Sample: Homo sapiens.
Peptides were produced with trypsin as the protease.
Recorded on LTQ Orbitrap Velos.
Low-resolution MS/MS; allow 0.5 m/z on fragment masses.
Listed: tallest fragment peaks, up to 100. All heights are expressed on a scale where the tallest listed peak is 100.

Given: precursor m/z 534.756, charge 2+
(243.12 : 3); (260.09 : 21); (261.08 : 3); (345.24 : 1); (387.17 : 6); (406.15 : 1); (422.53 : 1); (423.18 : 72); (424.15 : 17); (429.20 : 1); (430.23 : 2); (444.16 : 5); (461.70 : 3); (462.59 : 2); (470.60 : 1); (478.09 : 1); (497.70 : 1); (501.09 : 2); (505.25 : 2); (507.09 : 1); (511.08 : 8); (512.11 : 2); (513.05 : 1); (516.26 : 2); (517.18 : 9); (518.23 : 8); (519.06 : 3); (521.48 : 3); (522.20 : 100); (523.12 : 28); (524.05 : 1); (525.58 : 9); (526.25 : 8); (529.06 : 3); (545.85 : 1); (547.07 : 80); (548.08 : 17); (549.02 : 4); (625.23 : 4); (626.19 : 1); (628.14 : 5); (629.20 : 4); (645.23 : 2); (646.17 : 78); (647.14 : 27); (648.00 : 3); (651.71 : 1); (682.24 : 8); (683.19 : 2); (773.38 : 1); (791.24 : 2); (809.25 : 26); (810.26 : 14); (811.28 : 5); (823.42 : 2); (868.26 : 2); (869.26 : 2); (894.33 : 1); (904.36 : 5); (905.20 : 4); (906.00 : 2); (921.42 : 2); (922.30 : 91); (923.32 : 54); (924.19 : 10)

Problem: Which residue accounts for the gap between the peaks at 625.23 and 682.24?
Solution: The step is 57.01; glycine (G) has residue mass 57.02 and matches it.

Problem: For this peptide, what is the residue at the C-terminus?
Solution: Q (glutamine).

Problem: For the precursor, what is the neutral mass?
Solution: Subtract 1.00728 from the m/z and multiply the result by 2: 1067.497 Da.

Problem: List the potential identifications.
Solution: VTGEGCVYLQ (confident)

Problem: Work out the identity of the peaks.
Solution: 243.12 is y2-NH3, 260.09 is y2, 387.17 is b4, 423.18 is y3, 424.15 is y3 13C, 444.16 is b5, 522.20 is y4, 523.12 is y4 13C, 525.58 is precursor-H2O++, 529.06 is b6-H2O, 547.07 is b6, 548.08 is b6 13C, 625.23 is y5, 626.19 is y5 13C, 628.14 is b7-H2O, 646.17 is b7, 647.14 is b7 13C, 682.24 is y6, 683.19 is y6 13C, 791.24 is b8-H2O, 809.25 is b8, 810.26 is b8 13C, 868.26 is y8, 904.36 is b9-H2O, 922.30 is b9, 923.32 is b9 13C